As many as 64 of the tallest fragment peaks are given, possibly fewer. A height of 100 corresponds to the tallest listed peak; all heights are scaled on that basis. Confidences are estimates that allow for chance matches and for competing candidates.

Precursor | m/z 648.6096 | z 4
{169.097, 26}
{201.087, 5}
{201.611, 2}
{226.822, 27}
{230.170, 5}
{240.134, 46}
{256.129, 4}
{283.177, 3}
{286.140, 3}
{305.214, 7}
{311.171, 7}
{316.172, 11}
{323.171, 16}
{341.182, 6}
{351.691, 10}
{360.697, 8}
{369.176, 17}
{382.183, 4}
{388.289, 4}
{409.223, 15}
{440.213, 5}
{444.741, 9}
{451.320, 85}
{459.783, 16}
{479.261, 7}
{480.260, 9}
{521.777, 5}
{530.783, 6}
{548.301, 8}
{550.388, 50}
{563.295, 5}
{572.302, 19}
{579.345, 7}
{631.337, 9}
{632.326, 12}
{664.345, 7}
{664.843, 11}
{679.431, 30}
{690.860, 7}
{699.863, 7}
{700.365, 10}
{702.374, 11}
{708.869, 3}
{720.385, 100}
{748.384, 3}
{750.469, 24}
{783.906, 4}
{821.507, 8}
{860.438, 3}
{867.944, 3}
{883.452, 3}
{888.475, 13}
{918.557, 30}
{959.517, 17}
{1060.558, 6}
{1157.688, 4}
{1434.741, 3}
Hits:
1. [+304.2071]-NETAPAATTTTAPAAPAAEVK[+304.2071], probability 0.99
PTMs: a TMTpro tag on the N-terminus and a TMTpro tag on K21
Molecular formula: C100[13C]14H189N25[15N]4O38
Calculated mass: 2590.4099 Da
Error: -0.2 ppm
Intensity explained: 70%
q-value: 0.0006
Taxon: Bdellovibrio bacteriovorus
Fragment annotation:
- 169.097: int(AP)
- 201.087: int(AE)
- 240.134: int(APA)
- 305.214: tag ion
- 311.171: int(APAA)
- 341.182: int(TAPA)
- 369.176: int(PAAE)
- 451.320: y1
- 459.783: y6 2+
- 479.261: int(PAAPAA)
- 548.301: b2
- 550.388: y2
- 579.345: y9 2+
- 631.337: b3-H2O
- 632.326: b3-NH3
- 679.431: y3
- 702.374: b4-H2O
- 720.385: b4
- 750.469: y4
- 821.507: y5
- 888.475: b6
- 918.557: y6
- 959.517: b7
- 1060.558: b8
- 1157.688: y9
- 1434.741: b12

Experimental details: The proteins underwent trypsin digestion. The mass spectrometer was Orbitrap Fusion Lumos.